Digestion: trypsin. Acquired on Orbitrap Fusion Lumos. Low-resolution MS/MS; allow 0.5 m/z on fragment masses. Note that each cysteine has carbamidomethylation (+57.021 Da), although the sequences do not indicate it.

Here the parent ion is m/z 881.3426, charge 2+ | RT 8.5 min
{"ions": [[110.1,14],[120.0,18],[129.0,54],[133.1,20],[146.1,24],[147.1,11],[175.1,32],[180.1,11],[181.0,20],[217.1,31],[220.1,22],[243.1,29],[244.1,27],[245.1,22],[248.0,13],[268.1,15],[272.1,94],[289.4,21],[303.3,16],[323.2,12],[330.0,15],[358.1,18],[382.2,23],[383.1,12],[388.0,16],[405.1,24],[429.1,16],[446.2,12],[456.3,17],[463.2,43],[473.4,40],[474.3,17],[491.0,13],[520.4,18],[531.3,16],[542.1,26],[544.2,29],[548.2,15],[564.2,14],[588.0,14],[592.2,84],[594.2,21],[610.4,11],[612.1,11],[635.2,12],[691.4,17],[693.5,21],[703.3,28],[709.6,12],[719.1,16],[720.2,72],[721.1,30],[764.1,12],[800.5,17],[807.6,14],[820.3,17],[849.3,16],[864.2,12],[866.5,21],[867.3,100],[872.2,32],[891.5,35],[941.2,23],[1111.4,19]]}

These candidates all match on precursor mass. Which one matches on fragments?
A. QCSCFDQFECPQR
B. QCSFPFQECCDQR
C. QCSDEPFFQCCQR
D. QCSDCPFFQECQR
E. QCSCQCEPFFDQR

QCSDCPFFQECQR, option D. Count of matched b and y ions: 4 for A, 5 for B, 7 for C, 10 for D and 5 for E.

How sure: near certain, 99%
Peak annotations:
175.1: y1
303.3: y2
463.2: y3
592.2: y4
720.2: y5
867.3: y6
1111.4: y8
491.0: b4
446.2: y3-NH3
703.3: y5-NH3
272.1: b2-NH3
358.1: b3-H2O
872.2: p-H2O++
120.0: imm(F)
721.1: y5 M+1